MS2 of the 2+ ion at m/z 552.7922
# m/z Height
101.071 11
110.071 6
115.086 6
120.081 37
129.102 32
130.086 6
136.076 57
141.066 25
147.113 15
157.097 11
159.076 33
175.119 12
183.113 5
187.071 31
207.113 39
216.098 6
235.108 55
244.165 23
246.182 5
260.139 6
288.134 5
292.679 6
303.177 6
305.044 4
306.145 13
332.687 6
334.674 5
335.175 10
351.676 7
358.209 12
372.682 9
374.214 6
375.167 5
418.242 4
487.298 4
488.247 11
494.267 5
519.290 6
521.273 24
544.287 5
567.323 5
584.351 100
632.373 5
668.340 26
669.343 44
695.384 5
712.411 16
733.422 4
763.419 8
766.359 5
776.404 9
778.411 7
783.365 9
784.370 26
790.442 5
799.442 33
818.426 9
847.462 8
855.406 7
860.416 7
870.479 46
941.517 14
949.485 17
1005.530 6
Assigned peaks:
immonium Q 101.071
immonium Y 136.076
AS-H2O internal 141.066
AS internal 159.076
y(1) 175.119
a(2) 207.113
SQ internal 216.098
b(2) 235.108
b(3)-H2O 288.134
y(6)^2+ 292.679
y(3) 303.177
b(3) 306.145
y(4) 374.214
b(4)-H2O 375.167
y(5) 487.298
y(6)-NH3 567.323
y(6) 584.351
y(7)-NH3 695.384
y(7) 712.411
y(8) 799.442
y(9) 870.479
y(10) 941.517
Top candidate: YAASQPLAGAR
ID confidence: 99%
Mods: none
Chemical formula: C48H77N15O15
Error: -2.3 ppm
Precursor neutral mass: 1103.570 Da

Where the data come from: The sample was digested using trypsin. Acquisition: HCD on Orbitrap Exploris 480.